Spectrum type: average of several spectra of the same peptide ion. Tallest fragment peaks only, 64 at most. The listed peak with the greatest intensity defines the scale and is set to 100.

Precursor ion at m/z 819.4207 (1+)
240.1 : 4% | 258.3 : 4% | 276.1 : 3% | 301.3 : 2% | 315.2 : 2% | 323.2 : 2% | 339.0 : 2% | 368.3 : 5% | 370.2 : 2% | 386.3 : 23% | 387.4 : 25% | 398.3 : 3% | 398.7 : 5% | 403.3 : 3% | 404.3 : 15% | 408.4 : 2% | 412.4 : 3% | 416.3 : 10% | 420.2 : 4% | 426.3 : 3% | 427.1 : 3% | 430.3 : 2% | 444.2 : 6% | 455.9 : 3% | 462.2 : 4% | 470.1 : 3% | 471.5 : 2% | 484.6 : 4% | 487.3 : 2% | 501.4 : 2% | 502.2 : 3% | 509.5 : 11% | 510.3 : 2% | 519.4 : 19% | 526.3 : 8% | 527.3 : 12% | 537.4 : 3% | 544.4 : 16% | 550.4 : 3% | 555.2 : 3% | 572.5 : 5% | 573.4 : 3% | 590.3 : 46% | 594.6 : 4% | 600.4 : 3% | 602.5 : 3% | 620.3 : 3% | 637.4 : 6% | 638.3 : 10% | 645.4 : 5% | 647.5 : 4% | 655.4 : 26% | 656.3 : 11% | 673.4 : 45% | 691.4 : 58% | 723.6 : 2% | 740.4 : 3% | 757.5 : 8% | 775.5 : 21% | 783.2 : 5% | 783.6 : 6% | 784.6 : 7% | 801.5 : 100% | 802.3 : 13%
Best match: TKADQEK
Assignment confidence: very strong, 99%
Mods: none
Formula: C33H58N10O14
Theoretical neutral mass: 818.4134 Da
Matched intensity: 49%
Backbone bonds with an ion: 5 of 6
From protein: Elongation factor G (fusA, P0A6M8)
Location: 424-430
Organism: Escherichia coli
Peak identities: parent-H2O 801.5; y5 590.3; b6 673.4; b6-H2O 655.4; y3-H2O 386.3; y4 519.4; b5 544.4; y3 404.3; b6-H2O isotope 656.3; b4 416.3

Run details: Source species: Escherichia coli. Fragmentation was carried out by CID. The fragment scans are low resolution (about ±0.5 m/z).